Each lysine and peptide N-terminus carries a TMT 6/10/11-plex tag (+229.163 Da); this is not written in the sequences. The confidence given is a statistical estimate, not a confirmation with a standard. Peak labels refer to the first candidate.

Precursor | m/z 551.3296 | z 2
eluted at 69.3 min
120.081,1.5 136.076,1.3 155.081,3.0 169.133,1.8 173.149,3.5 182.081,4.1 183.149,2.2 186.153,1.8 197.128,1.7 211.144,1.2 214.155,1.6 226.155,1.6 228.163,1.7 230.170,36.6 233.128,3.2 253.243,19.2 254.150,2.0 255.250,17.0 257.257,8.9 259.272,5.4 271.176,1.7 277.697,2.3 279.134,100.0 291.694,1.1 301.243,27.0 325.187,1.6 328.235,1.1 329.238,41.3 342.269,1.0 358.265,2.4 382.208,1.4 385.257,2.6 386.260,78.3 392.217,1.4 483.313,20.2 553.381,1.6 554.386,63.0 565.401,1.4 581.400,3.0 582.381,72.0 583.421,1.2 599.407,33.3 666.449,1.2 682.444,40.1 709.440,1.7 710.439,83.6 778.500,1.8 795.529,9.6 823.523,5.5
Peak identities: 182.081: y1, 279.134: y2, 392.217: y3, 329.238: b1, 386.260: b2, 483.313: b3, 582.381: b4, 710.439: b5, 823.523: b6, 301.243: a1, 358.265: a2, 554.386: a4, 682.444: a5, 795.529: a6, 155.081: int. GP, 169.133: int. PV-CO, 183.149: int. LP-CO, 197.128: int. PV, 211.144: int. LP, 254.150: int. GPV, 325.187: int. PVQ, 382.208: int. GPVQ, 136.076: imm(Y), 230.170: whole tag
Best match: VGPVQLPY
Confidence: confident
Formula: C50[13C]4H85N10[15N]O13 | Theoretical neutral mass: 1100.6433 Da | Share of listed intensity explained: 83% | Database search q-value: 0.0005 | Precursor neutral mass: 1100.645 Da | Order taken from the database: none

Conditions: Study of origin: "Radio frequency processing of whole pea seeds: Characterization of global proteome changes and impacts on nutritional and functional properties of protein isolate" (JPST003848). Source organism: Lathyrus oleraceus subsp. oleraceus. Sample details: material: seed protein isolate. Digestion was done with trypsin. Instrument of acquisition: Q Exactive.